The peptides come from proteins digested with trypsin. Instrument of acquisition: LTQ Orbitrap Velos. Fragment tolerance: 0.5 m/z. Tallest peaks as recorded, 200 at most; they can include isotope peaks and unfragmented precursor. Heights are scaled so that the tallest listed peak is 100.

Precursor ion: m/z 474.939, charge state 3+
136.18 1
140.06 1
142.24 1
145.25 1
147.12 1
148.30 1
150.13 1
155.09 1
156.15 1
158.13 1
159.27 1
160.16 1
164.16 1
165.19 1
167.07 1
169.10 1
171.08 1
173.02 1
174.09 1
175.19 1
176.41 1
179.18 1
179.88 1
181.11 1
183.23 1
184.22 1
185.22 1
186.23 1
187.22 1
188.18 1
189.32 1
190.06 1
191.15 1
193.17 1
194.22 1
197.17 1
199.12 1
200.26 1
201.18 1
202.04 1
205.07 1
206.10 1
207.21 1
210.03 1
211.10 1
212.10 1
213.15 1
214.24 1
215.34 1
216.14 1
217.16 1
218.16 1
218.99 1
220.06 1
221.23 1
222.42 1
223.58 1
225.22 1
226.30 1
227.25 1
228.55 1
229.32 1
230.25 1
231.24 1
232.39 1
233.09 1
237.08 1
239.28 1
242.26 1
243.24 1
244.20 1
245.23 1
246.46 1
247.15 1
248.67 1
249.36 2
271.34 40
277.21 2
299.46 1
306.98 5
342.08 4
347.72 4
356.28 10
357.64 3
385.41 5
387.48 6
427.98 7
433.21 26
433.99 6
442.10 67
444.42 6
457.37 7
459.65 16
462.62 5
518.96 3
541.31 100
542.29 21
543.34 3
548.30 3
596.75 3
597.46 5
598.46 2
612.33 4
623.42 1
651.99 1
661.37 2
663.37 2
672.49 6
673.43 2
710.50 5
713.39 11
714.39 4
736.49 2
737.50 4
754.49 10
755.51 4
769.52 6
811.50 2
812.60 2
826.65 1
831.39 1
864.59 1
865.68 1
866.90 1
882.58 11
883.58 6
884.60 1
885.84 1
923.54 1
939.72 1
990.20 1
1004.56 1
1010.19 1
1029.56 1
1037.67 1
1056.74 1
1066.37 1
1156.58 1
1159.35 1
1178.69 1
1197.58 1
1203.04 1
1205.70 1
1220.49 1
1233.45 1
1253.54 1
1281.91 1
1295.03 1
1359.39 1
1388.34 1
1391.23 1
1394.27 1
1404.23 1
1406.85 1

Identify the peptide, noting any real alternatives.
LKNQLITAPGPDR, probability 0.99

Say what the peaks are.
541.31 = y5, 271.34 = y5^2, 612.33 = y6 +A, 306.98 = y6^2, 713.39 = y7 +T, 356.28 = b3 +LKN, 597.46 = b5 +QL, 710.50 = b6 +I, 882.58 = b8 +TA, 442.10 = b8^2, 518.96 = b10^2 +PG, 433.21 = b8-H2O^2 or b8-NH3^2, 542.29 = y5 13C, 598.46 = b5 13C, 714.39 = y7 13C, 883.58 = b8 13C

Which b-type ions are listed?
b3, b5, b6, b8 and b10.

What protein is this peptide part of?
Nitrate transport protein NrtD (nrtD, P73449), residues 81 to 93.